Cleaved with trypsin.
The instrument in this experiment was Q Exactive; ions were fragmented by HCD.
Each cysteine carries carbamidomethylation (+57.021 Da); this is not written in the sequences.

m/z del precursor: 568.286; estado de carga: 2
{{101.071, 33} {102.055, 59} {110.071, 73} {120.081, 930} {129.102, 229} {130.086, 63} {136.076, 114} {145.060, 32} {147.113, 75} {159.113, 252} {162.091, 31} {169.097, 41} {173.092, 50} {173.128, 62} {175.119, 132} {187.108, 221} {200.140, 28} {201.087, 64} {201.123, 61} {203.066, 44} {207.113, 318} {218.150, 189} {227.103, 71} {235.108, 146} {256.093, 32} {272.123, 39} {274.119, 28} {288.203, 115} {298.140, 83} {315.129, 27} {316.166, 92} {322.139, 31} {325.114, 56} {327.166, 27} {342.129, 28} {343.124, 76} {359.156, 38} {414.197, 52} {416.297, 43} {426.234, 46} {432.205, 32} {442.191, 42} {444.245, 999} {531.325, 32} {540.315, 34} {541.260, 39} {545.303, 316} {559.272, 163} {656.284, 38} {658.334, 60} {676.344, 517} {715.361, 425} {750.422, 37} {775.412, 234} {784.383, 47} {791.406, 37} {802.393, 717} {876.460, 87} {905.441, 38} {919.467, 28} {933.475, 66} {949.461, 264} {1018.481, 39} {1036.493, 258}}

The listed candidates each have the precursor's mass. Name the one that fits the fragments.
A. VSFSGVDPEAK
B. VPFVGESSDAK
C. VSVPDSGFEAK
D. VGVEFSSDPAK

Selected: A, VSFSGVDPEAK.

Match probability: 99%
Fragment ions: {"147.11": "y1 +K", "218.15": "y2 +A", "444.25": "y4 +PE", "559.27": "y5 +D", "658.33": "y6 +V", "715.36": "y7 +G", "802.39": "y8 +S", "949.46": "y9 +F", "1036.49": "y10 +S", "187.11": "b2 +VS", "129.10": "y1-H2O", "130.09": "y1-NH3", "200.14": "y2-H2O", "201.12": "y2-NH3", "426.23": "y4-H2O", "541.26": "y5-H2O", "784.38": "y8-H2O", "1018.48": "y10-H2O", "169.10": "b2-H2O", "316.17": "b3-H2O", "159.11": "a2", "145.06": "internal SG", "173.09": "internal EA-CO", "201.09": "internal EA", "207.11": "internal SF-CO", "227.10": "internal PE", "235.11": "internal SF", "272.12": "internal GVD", "298.14": "internal PEA", "322.14": "internal SFS", "342.13": "internal DPE", "359.16": "internal SGVD", "102.06": "imm. E", "120.08": "imm. F"}